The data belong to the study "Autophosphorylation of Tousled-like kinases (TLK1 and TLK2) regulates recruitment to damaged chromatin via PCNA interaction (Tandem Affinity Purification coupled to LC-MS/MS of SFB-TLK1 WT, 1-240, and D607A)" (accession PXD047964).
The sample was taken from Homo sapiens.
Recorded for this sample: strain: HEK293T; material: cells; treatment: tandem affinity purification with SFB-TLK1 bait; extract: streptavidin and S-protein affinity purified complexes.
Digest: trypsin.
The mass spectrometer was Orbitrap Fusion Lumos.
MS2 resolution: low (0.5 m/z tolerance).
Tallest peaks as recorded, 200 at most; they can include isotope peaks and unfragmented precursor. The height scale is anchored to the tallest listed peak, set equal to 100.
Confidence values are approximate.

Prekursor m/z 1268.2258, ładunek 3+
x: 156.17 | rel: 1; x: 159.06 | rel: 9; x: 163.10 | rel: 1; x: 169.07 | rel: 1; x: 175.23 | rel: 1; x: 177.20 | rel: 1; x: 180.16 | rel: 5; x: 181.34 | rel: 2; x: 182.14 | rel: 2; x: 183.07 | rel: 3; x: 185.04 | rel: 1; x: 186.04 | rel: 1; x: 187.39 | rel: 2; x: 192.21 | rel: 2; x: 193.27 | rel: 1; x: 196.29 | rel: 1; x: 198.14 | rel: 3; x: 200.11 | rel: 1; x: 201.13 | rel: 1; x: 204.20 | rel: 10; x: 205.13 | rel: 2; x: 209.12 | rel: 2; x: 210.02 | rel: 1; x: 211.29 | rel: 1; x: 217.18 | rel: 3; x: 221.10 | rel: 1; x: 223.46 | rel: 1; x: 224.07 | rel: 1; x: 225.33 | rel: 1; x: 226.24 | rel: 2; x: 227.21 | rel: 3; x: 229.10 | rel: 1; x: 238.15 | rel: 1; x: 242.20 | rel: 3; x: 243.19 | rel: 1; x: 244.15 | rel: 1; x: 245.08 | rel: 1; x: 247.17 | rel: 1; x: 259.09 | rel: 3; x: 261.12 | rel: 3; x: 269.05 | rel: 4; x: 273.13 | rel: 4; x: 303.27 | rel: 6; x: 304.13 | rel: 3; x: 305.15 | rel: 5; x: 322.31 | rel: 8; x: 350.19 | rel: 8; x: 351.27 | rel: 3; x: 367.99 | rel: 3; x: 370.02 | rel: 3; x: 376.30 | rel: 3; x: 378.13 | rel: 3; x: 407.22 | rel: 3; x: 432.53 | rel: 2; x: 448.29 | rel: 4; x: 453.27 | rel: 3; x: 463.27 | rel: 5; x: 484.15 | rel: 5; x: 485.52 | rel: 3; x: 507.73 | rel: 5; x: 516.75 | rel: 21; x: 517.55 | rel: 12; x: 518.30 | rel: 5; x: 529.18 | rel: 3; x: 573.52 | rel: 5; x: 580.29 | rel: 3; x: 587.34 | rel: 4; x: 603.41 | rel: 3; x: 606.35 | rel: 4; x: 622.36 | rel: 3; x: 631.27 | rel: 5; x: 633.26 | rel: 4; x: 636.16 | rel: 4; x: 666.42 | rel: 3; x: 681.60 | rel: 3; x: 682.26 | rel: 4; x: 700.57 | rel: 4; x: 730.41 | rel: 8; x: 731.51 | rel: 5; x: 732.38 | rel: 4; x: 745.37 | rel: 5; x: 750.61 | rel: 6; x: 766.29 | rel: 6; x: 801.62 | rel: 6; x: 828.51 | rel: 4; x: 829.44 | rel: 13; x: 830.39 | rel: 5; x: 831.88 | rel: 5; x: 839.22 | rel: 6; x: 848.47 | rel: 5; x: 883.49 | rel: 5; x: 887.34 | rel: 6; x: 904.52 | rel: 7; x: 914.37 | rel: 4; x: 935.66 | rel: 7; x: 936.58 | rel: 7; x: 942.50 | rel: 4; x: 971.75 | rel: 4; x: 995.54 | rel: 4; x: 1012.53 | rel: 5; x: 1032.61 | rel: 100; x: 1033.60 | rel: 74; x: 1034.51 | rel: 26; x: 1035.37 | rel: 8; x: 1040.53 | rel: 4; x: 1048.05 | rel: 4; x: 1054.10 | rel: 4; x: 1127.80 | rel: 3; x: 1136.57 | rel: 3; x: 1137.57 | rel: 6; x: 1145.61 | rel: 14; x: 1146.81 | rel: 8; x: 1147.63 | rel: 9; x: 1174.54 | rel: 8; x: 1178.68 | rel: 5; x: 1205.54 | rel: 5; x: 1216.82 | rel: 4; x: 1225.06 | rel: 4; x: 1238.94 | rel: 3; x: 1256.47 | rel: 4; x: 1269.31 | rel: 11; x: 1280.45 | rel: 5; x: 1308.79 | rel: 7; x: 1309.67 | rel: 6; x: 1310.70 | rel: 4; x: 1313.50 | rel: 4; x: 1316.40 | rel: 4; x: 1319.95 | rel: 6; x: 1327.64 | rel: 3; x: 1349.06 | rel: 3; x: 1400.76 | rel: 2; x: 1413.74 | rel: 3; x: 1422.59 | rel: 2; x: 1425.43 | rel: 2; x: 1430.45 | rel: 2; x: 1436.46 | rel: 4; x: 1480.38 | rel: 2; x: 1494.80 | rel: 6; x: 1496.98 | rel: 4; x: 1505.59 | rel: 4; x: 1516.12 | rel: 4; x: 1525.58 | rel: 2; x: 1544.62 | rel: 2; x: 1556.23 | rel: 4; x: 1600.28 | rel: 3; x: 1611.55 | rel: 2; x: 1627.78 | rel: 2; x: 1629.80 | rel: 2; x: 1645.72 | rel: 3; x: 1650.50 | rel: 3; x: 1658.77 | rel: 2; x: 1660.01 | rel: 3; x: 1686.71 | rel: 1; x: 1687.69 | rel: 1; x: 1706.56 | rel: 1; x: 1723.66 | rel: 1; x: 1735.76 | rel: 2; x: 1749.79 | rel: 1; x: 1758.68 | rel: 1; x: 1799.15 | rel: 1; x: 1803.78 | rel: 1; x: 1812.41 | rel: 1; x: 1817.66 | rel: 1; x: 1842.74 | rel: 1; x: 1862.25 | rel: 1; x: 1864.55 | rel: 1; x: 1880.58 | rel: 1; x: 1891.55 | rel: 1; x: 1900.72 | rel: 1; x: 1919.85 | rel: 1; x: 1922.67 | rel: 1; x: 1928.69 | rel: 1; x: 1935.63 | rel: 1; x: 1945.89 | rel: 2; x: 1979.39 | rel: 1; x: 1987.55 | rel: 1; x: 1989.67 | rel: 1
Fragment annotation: 204.20 is y2, 303.27 is y3, 1032.61 is y9, 516.75 is y9^2, 1145.61 is y10, 1308.79 is y11, 1494.80 is y12, 829.44 is y13^2, 261.12 is b2, 376.30 is b3, 606.35 is b5, 1012.53 is b9, 159.06 is imm. W, 1033.60 is y9 isotope, 1146.81 is y10 isotope, 1309.67 is y11 isotope
Interpretation: IM[Oxidation]DDDSYGVDGMDLTSQGAGTYWYLPPEC[Carbamidomethyl]FVVGK
Confidence: 90%
Competing matches: none close
PTMs: oxidation on M2 and carbamidomethylation on C29
Formula: C168H244N38O57S3
Matched intensity: 36%
Cleavages seen: 11 of 33
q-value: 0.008
Species: Homo sapiens
Neutral mass: 3801.656 Da